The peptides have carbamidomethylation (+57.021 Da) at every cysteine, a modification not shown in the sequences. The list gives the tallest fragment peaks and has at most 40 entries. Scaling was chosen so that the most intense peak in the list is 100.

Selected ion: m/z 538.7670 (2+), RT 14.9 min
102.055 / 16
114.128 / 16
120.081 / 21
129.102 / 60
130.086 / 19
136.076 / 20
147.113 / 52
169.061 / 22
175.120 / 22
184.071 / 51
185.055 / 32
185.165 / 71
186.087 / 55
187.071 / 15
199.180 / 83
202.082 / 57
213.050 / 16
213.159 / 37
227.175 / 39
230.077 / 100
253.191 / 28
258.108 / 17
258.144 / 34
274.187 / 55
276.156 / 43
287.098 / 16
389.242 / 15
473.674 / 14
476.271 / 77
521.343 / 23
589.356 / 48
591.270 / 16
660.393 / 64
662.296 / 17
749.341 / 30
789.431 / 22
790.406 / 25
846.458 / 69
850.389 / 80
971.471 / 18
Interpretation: NDGEAISIEK with an M+1 precursor (0.90)
Chemical formula: C44H74N12O19; Calculated monoisotopic mass: 1074.5193 Da; Matched intensity: 50%; Cleavages seen: 8 of 9; Measured neutral mass: 1075.519 Da (M+1 peak); Order not fixed by the main ion series: N1-D2
Peak assignments:
- y1+, 147.113
- y2+, 276.156
- y3+, 389.242
- y4+, 476.271
- y5+, 589.356
- y6+, 660.393
- y7+, 789.431
- y8+, 846.458
- b2+, 230.077
- b3+, 287.098
- y1-H2O+, 129.102
- y1-NH3+, 130.086
- y2-H2O+, 258.144
- b2-NH3+, 213.050
- a2+, 202.082
- GE-H2O internal, 169.061
- GE internal, 187.071
- GEA internal, 258.108
- immonium E, 102.055

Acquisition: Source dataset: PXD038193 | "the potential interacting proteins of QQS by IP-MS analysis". Species: Arabidopsis thaliana. The sample: material: anthers; time: flower stage 12-15; genotype: wild type; extract: anti-FLAG immunoprecipitation. Peptides were produced with trypsin as the protease. Fragmentation was carried out by HCD, with LTQ as the instrument.